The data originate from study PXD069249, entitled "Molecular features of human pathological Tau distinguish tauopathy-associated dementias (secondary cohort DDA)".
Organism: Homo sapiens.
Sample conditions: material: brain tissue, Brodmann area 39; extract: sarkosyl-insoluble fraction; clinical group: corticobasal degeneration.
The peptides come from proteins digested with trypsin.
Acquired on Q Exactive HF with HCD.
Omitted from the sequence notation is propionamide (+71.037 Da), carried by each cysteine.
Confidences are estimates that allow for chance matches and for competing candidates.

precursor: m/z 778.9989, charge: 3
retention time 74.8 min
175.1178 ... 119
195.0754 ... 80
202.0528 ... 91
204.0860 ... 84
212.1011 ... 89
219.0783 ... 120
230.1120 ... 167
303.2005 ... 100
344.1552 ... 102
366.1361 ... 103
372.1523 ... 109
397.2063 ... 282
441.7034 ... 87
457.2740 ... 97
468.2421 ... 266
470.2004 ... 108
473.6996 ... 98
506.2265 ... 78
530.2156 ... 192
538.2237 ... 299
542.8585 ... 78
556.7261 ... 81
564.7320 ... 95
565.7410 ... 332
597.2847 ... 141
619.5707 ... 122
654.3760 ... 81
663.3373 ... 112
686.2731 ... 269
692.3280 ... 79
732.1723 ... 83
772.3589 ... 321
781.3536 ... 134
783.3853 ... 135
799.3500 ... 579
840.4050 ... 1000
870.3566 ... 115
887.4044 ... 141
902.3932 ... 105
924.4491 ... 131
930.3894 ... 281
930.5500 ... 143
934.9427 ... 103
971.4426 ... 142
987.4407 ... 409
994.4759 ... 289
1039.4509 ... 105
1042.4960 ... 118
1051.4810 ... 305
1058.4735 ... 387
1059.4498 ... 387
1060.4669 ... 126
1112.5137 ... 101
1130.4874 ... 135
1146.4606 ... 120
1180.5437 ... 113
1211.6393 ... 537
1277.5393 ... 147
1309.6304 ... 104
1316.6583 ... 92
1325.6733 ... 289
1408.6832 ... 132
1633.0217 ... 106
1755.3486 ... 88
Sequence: ASSHSTDLMEAM(+15.99)AM(+15.99)GSVEASYK (confidence 98%)
Mods: oxidation on M12 and oxidation on M14 | Elemental formula: C94H151N25O38S3 | Theoretical neutral mass: 2333.9814 Da | Error: -2.8 ppm | Share of listed intensity explained: 48% | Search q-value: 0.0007 | From protein: Isoform M1 of Pyruvate kinase PKM (PKM, P14618-2) | Species: Homo sapiens | Residues whose order the peaks leave open: A1-S5, T6-D7, S16-V17, S20-K22
Peaks accounted for:
219.08 → internal-AM(+15.99)
397.21 → y3
468.24 → y4
470.20 → b5
530.22 → b10++
565.74 → b11++
597.28 → y5
686.27 → b7
781.35 → b8-H2O
783.39 → y7
799.35 → b8
840.41 → y8
902.39 → a9
930.39 → b9
987.44 → y9
994.48 → y10-CH4SO
1058.47 → y10
1059.45 → b10
1130.49 → b11